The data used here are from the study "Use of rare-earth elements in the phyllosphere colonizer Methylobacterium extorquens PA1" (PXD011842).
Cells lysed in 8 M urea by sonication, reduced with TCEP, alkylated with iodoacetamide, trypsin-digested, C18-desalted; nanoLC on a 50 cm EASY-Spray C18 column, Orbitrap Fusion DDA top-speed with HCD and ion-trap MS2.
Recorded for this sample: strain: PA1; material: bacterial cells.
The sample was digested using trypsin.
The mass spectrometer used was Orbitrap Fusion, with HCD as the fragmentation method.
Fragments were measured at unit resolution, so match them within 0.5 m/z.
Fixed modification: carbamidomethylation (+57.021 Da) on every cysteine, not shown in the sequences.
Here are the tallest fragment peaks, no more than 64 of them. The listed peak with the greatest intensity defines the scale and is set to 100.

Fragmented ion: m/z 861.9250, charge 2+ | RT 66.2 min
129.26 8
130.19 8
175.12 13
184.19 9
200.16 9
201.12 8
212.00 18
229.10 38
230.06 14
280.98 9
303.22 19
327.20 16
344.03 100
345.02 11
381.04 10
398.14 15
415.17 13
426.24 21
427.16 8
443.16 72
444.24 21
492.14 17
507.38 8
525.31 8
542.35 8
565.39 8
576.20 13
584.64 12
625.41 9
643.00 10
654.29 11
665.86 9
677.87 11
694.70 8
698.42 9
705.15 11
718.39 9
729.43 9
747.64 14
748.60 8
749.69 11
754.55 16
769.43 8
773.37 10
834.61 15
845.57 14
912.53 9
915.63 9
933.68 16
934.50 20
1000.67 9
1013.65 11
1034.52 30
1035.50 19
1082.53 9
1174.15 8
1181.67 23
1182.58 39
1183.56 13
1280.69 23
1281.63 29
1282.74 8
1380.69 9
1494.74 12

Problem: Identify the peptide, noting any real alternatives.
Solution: NNDVVFTWNGTTAGVK (firm)

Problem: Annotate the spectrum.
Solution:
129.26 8 none
130.19 8 none
175.12 13 none
184.19 9 none
200.16 9 none
201.12 8 none
212.00 18 b2-NH3
229.10 38 b2
230.06 14 none
280.98 9 none
303.22 19 y3
327.20 16 b3-NH3
344.03 100 b3
345.02 11 none
381.04 10 none
398.14 15 none
415.17 13 a4
426.24 21 b4-NH3
427.16 8 b4-NH3 13C
443.16 72 b4
444.24 21 b4 13C
492.14 17 none
507.38 8 none
525.31 8 b5-NH3
542.35 8 b5
565.39 8 none
576.20 13 none
584.64 12 none
625.41 9 none
643.00 10 none
654.29 11 none
665.86 9 none
677.87 11 none
694.70 8 none
698.42 9 none
705.15 11 none
718.39 9 none
729.43 9 y8-H2O
747.64 14 none
748.60 8 none
749.69 11 none
754.55 16 none
769.43 8 none
773.37 10 b7-NH3
834.61 15 none
845.57 14 none
912.53 9 none
915.63 9 none
933.68 16 none
934.50 20 none
1000.67 9 none
1013.65 11 none
1034.52 30 y10
1035.50 19 y10 13C
1082.53 9 none
1174.15 8 none
1181.67 23 y11
1182.58 39 none
1183.56 13 none
1280.69 23 y12
1281.63 29 none
1282.74 8 none
1380.69 9 none
1494.74 12 y14